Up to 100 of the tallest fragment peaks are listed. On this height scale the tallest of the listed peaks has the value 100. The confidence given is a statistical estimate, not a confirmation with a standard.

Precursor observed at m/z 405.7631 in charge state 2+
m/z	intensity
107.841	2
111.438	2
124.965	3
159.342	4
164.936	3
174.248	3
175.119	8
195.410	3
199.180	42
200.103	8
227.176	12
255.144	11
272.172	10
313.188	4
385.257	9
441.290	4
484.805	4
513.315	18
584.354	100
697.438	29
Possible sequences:
  LLAQLPR (confidence 99%)
Modifications: none | Formula: C37H67N11O9 | Error: -0.8 ppm | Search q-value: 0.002 | Neutral mass: 809.512 Da
Explained peaks: y1 175.119 | a2 199.180 | int(AQ) 200.103 | b2 227.176 | y2-17 255.144 | y2 272.172 | int(LAQ) 313.188 | y3 385.257 | y4 513.315 | y5 584.354 | y6 697.438

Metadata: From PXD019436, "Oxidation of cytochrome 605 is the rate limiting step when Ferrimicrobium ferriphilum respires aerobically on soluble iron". The sample material stems from Ferrimicrobium acidiphilum DSM 19497. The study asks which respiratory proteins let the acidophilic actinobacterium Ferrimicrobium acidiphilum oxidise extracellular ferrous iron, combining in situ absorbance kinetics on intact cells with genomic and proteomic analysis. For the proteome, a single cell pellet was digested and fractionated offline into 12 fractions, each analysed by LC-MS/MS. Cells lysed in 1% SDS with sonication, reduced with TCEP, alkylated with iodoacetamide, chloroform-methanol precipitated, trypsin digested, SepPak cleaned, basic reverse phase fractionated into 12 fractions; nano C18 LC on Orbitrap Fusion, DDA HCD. Conditions of this sample: strain: DSM 19497; material: cells. The digest was prepared with trypsin. Instrument used: Orbitrap Fusion. Fragmentation used: HCD.